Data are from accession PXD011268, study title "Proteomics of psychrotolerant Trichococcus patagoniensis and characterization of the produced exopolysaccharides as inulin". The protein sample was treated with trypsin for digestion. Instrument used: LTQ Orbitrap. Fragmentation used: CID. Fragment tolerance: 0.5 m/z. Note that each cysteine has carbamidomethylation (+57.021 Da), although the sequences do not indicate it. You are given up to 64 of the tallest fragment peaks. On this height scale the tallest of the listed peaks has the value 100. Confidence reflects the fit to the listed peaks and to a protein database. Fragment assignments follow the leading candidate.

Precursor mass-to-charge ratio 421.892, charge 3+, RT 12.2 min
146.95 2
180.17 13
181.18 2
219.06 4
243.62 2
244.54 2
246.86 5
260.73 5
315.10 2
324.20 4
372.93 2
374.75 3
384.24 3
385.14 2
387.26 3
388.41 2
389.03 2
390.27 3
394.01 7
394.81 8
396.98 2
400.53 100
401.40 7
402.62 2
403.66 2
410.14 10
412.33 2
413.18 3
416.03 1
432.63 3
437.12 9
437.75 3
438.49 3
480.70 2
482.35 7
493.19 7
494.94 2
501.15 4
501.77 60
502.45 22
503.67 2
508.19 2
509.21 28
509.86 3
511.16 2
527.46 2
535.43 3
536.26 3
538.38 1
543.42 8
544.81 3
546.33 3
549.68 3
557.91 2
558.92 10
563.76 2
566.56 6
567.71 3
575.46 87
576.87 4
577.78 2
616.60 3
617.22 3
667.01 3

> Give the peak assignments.
- 509.21: y9++
- 558.92: y10++

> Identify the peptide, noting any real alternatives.
1. M[Oxidation]VSANKELVEK, 95%

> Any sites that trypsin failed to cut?
1, after K6.

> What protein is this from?
Peptidoglycan hydrolase CwlO-like protein (C8U37_10364, A0A2T5IPG4), residues 143 to 153.

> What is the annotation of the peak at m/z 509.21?
The peak at m/z 509.21 is y9++: the last 9 residues (SANKELVEK), charge 2+.